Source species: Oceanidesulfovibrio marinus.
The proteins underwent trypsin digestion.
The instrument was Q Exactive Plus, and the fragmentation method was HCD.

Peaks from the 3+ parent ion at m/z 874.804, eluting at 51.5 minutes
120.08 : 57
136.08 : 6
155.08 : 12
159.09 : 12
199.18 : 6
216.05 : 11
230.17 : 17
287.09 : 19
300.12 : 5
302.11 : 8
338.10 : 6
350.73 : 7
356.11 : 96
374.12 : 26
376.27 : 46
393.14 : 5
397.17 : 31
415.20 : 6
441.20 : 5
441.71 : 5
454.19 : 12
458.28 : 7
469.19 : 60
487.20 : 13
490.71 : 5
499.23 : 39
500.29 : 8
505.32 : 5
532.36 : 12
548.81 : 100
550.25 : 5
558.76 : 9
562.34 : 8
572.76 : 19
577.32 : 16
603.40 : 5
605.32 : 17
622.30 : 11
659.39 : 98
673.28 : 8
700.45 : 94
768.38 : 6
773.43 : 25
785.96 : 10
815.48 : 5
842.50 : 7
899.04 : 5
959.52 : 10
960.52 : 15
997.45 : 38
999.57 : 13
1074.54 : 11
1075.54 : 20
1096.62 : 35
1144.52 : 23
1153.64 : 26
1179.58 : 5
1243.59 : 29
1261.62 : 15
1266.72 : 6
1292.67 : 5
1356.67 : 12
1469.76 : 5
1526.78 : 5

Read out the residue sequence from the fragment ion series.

Precursor m/z 874.804 at 3+ works out to 2621.390 Da neutral mass.

y ladder, read from the C-terminal end, beginning with water plus a proton (19.018):
y1 376.27: +357.25 = K(+229.16)
y ion 532.36: +156.09 = possibly R, or G + V
y ion 603.40: +71.04 = A
y ion 700.45: +97.05 = P
y ion 815.48: +115.03 = D
y ion 999.57: +184.09 = possibly P + S
y ion 1096.62: +97.05 = P
y ion 1153.64: +57.02 = G
y ion 1266.72: +113.08 = L/I
The whole peptide (MH+) lies 1355.68 above the last y ion, matching a stretch of undetermined residues

Stepping through the b ions from the N-terminus, beginning from a proton (1.007):
b2 458.28: +457.27 = possibly D + L/I, or E + V, or M + P, after taking off the terminal +229.16
b3 605.32: +147.04 = M(+15.99)
b4 768.38: +163.06 = Y
b6 997.45: +229.07 = possibly D + N
b7 1144.52: +147.07 = F
b8 1243.59: +99.07 = V
b9 1356.67: +113.08 = L/I
b10 1469.76: +113.09 = L/I
b11 1526.78: +57.02 = G

Combined: {457.27}M[+15.9949]Y{229.07}FVLLGP{184.09}DPA{156.09}K[+229.1629]. These steps give only the mass of each gap. Mass does not tell L from I, so L stands for either.

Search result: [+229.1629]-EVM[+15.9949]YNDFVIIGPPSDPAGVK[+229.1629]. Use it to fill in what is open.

The gap of 457.27 is [+229.1629]-EV, calculated 457.274.
The gap of 229.07 is ND, calculated 229.070.
The gap of 184.09 is PS, calculated 184.085.
The gap of 156.09 is GV, calculated 156.090.
The whole peptide comes to 2621.382 Da, against 2621.390 measured.

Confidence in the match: 0.99
Peak assignments:
- y1, 376.27
- y3, 532.36
- y4, 603.40
- y5, 700.45
- y5++, 350.73
- y6, 815.48
- y8, 999.57
- y8++, 500.29
- y9, 1096.62
- y9++, 548.81
- y10, 1153.64
- y10++, 577.32
- y11, 1266.72
- b2, 458.28
- b3, 605.32
- b4, 768.38
- b6, 997.45
- b7, 1144.52
- b8, 1243.59
- b9, 1356.67
- b10, 1469.76
- b11, 1526.78
- y18-NH3++, 1074.54
- b8-CH4SO, 1179.58
- b9-CH4SO, 1292.67
- int(GP), 155.08
- int(PSD), 300.12
- int(YND), 393.14
- int(PPSD), 397.17
- F immonium, 120.08
- Y immonium, 136.08
- intact tag, 230.17